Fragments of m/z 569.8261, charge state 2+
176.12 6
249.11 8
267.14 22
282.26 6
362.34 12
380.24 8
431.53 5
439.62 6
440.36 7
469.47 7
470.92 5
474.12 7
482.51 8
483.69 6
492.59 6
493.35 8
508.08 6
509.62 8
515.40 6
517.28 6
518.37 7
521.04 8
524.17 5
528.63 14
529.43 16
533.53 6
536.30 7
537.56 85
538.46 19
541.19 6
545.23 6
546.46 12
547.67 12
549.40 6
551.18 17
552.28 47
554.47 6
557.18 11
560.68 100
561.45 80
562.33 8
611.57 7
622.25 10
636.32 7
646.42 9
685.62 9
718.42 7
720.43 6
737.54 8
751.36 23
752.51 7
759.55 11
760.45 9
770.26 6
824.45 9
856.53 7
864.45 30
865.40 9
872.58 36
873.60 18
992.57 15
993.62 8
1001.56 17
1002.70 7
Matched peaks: y4 517.28 | y5 646.42 | y6 759.55 | y7 872.58 | y8 1001.56 | b2 267.14 | b3 380.24 | b4 493.35 | b5 622.25 | b6 751.36 | b7 864.45 | b8 992.57 | b2-H2O 249.11 | b3-H2O 362.34 | p-H2O++ 560.68 | b6 iso1 752.51 | b7 iso1 865.40 | y7 iso1 873.60 | b8 iso1 993.62 | y8 iso1 1002.70
First choice: HEILEEIKK - confident
Monoisotopic mass: 1137.6394 Da; Precursor error: -1.5 ppm; Bond coverage: 8 of 8; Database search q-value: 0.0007; Observed mass: 1137.638 Da

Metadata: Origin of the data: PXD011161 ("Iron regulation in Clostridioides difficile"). Source species: Clostridioides difficile 050-P50-2011. Experimental condition: material: cells (cytoplasmic proteome); genotype: wild type; treatment: high iron; dose: 15 µM iron; time: exponential growth phase; medium: Clostridium difficile minimal medium (CDMM). Digestion protease: trypsin. Data were collected with CID fragmentation on LTQ Orbitrap Elite. The fragment scans are low resolution (about ±0.5 m/z).